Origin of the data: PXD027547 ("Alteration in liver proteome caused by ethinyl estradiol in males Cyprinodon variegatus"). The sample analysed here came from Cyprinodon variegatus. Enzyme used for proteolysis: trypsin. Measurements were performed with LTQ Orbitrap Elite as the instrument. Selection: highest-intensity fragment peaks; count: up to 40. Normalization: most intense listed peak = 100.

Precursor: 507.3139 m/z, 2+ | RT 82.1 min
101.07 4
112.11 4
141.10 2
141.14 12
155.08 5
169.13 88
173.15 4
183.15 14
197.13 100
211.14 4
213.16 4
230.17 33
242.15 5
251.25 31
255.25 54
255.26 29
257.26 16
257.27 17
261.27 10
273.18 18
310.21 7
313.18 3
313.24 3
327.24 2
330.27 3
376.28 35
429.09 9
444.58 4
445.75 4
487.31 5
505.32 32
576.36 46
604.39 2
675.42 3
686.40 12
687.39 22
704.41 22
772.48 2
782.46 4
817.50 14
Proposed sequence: VIPGAAEK(tmt) (confidence 98%)
PTMs: a TMT 6/10/11-plex tag on K8 | Formula: C43[13C]4H81N10[15N]O13 | Calculated monoisotopic mass: 1012.6120 Da | Source protein: Septin 2 (A0A3Q2CMR7) | Position in protein: 27-34 | Taxon: Cyprinodon variegatus | Neutral mass: 1012.613 Da
Matched peaks: 213.16 b2, 230.17 whole tag, 310.21 b3, 376.28 y1, 487.31 y2-18, 505.32 y2, 576.36 y3, 686.40 y5-18, 687.39 y5-17, 704.41 y5